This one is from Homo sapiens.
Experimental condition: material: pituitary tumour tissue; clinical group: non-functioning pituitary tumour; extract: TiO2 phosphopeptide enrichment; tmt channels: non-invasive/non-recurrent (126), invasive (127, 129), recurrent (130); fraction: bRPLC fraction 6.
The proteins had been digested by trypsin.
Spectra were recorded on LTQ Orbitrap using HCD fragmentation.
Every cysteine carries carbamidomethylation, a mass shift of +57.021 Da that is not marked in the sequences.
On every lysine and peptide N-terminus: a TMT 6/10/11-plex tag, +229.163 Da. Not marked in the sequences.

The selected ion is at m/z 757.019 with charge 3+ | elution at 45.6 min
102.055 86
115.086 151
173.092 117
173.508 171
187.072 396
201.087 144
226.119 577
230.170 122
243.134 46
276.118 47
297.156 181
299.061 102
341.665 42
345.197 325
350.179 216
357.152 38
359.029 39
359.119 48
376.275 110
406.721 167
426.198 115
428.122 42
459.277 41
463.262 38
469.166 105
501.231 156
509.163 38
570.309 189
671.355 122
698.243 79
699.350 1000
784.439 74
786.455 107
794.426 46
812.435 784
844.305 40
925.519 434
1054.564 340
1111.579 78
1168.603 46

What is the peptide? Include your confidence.
DPQELLEGGNQGEGDPQAEG
Reliability: 99%

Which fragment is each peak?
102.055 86 [imm E]
115.086 151 [?]
173.092 117 [internal AE-CO]
173.508 171 [?]
187.072 396 [y2-H2O]
201.087 144 [internal AE]
226.119 577 [internal PQ]
230.170 122 [tag ion]
243.134 46 [internal EL]
276.118 47 [y3]
297.156 181 [internal PQA]
299.061 102 [?]
341.665 42 [?]
345.197 325 [b1]
350.179 216 [?]
357.152 38 [internal GGNQ]
359.029 39 [?]
359.119 48 [internal GEGD]
376.275 110 [?]
406.721 167 [?]
426.198 115 [internal PQAE]
428.122 42 [?]
459.277 41 [?]
463.262 38 [?]
469.166 105 [?]
501.231 156 [y5]
509.163 38 [?]
570.309 189 [b3]
671.355 122 [a4]
698.243 79 [?]
699.350 1000 [b4]
784.439 74 [a5]
786.455 107 [?]
794.426 46 [b5-H2O]
812.435 784 [b5]
844.305 40 [?]
925.519 434 [b6]
1054.564 340 [b7]
1111.579 78 [b8]
1168.603 46 [b9]

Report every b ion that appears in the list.
b1, b3, b4, b5, b6, b7, b8 and b9.

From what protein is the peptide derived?
Protein phosphatase 1F (PPM1F, P49593), residues 415 to 434.

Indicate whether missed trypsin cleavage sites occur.
No site was missed.